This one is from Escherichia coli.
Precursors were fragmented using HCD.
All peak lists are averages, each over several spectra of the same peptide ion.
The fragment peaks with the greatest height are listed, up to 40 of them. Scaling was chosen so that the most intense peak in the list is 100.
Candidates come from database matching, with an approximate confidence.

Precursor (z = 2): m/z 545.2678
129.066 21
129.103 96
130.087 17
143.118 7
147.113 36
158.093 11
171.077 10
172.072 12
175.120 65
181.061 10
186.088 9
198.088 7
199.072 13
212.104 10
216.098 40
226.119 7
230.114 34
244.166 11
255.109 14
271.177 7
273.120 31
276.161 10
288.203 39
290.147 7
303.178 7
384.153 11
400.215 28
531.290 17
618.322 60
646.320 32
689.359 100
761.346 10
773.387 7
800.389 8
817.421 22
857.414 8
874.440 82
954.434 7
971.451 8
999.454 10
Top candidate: TNGQASNELR
P(correct): 0.99
Chemical formula: C42H72N16O18 | Calculated monoisotopic mass: 1088.5210 Da | Matched intensity: 60% | From protein: Transcriptional regulatory protein QseB (qseB, P52076) | Location: 119-128 | Taxon: Escherichia coli
Peaks accounted for: {"y6": 689.359, "y8": 874.440, "y1": 175.120, "y5": 618.322, "b2": 216.098, "y2": 288.203, "b3": 273.120, "y7": 817.421, "y4": 531.290, "b3-H2O": 255.109, "b2-NH3": 199.072, "internal NG": 172.072, "y1-NH3": 158.093, "b4-NH3": 384.153, "internal GQ": 186.088, "y8-NH3": 857.414, "y7-NH3": 800.389, "y9-NH3": 971.451, "y2-NH3": 271.177, "b2-H2O": 198.088}